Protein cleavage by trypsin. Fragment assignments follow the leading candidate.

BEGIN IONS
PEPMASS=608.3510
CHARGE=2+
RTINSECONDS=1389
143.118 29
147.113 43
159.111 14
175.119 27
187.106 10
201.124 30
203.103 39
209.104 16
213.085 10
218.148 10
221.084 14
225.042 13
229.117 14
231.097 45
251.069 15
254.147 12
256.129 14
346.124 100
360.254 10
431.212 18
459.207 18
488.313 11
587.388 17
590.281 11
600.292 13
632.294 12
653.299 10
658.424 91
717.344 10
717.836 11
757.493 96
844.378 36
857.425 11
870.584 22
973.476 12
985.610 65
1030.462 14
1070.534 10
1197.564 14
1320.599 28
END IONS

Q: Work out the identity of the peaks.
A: [(147.113, "y1 +K"), (218.148, "y2 +A"), (360.254, "y3 +K[+14.0157]"), (488.313, "y4 +Q"), (587.388, "y5 +V"), (658.424, "y6 +A"), (757.493, "y7 +V"), (870.584, "y8 +I"), (985.610, "y9 +D"), (231.097, "b2 +TE"), (346.124, "b3 +D"), (459.207, "b4 +I"), (201.124, "y2-NH3"), (213.085, "b2-H2O"), (203.103, "a2"), (431.212, "a4"), (229.117, "int(DI)")]

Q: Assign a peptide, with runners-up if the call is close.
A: TEDIVAVQK[+14.0157]AK (fairly high, 90%)

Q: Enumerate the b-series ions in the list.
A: b2, b3 and b4.